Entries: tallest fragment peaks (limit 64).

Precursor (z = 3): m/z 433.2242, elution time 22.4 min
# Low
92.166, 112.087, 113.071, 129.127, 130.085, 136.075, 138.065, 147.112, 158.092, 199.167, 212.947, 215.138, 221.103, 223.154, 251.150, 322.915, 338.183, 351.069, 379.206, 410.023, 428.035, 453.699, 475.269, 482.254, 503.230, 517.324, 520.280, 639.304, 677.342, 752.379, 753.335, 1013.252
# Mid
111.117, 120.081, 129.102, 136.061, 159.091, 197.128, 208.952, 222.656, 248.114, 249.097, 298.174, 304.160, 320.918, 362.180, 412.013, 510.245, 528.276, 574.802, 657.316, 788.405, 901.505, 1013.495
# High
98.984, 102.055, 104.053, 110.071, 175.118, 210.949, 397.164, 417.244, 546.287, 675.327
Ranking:
#1 MQHILEELER | very strong, 99%
Modified residues: none
Formula: C55H92N16O18S
Error: +0.9 ppm
Bond coverage: 7 of 9
Protein match: Propionyl-CoA carboxylase beta chain (CCNA_02054, A0A0H3CB02)
Location: 1-10
Species: Caulobacter vibrioides
Matched peaks: 102.055: immonium E, 104.053: immonium M, 110.071: immonium H, 112.087: immonium R-NH3, 158.092: y1-NH3, 175.118: y1, 223.154: internal HI-CO, 251.150: internal HI, 304.160: y2, 379.206: internal QHI, 397.164: b3, 417.244: y3, 482.254: a4, 510.245: b4, 528.276: y4-H2O, 546.287: y4, 574.802: y9-H2O 2+, 657.316: y5-H2O, 675.327: y5, 752.379: b6, 788.405: y6

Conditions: Sample: Caulobacter vibrioides NA1000. Experimental condition: strain: NA1000; material: cells; genotype: wild type; time: exponential phase; medium: PYE; extract: SCX fraction, IMAC phosphopeptide enrichment. Peptides were generated by digestion with trypsin. The mass spectrometer used was Q Exactive, with HCD as the fragmentation method.